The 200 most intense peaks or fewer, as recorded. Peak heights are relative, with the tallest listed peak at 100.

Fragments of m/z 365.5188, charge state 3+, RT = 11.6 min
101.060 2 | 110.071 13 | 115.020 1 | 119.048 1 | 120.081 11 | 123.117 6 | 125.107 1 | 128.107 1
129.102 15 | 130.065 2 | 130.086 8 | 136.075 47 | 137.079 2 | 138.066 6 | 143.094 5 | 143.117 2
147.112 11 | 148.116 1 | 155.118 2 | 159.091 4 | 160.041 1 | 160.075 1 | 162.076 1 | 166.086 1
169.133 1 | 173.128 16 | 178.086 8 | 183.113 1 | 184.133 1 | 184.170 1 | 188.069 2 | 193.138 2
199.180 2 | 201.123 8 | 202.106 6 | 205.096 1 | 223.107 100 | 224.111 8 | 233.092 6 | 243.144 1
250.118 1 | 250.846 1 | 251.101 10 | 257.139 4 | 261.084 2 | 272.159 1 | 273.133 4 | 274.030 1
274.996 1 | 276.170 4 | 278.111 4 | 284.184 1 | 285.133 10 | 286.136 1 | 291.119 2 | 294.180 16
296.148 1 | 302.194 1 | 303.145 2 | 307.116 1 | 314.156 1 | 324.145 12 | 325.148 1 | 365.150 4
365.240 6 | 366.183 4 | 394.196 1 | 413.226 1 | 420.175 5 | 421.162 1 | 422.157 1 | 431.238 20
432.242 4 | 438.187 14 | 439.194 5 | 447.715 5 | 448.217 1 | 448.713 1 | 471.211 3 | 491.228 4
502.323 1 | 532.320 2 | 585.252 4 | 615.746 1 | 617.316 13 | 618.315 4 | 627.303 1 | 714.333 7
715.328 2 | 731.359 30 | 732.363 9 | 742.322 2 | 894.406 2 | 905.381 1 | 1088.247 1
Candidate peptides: {"LSYNWHFK": "confident"}
Calculated mass: 1093.5345 Da | Error: +0.1 ppm | Explained intensity: 80% | Cleavages seen: 7 of 7 | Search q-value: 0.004 | Source protein: Major vault protein beta (mvpB, P54659) | Residues: 542-549 | Protein's organism: Dictyostelium discoideum
Peak labels:
110.07  Imm-H
120.08  Imm-F
129.10  y_1-H2O
130.09  y_1-NH3
136.08  Imm-Y
137.08  Imm-Y M+1
147.11  y_1
148.12  y_1 M+1
159.09  Imm-W
173.13  a_2
183.11  b_2-H2O
201.12  b_2
223.11  internal-SY-CO
224.11  internal-SY-CO M+1
233.09  internal-SY-H2O
250.12  internal-YN-CO
251.10  internal-SY
257.14  internal-HF-CO
276.17  y_2-H2O
278.11  internal-YN
285.13  internal-HF
286.14  internal-HF M+1
294.18  y_2
296.15  internal-WH-CO
324.15  internal-WH
325.15  internal-WH M+1
413.23  y_3-H2O
431.24  y_3
432.24  y_3 M+1
438.19  internal-NWH
439.19  internal-NWH M+1
447.72  y_6++
448.22  y_6++ M+1
471.21  internal-WHF
491.23  y_7++
585.25  internal-NWHF
617.32  y_4
618.32  y_4 M+1
714.33  y_5-NH3
731.36  y_5
732.36  y_5 M+1

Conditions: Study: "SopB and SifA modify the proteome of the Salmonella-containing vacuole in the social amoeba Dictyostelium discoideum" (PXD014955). Species listed for the study: Dictyostelium discoideum and Salmonella enterica subsp. enterica serovar Typhimurium str. 14028S. Sample conditions: fraction: gel slice 5. For digestion, trypsin was used. Instrument: Q Exactive (fragmentation by HCD).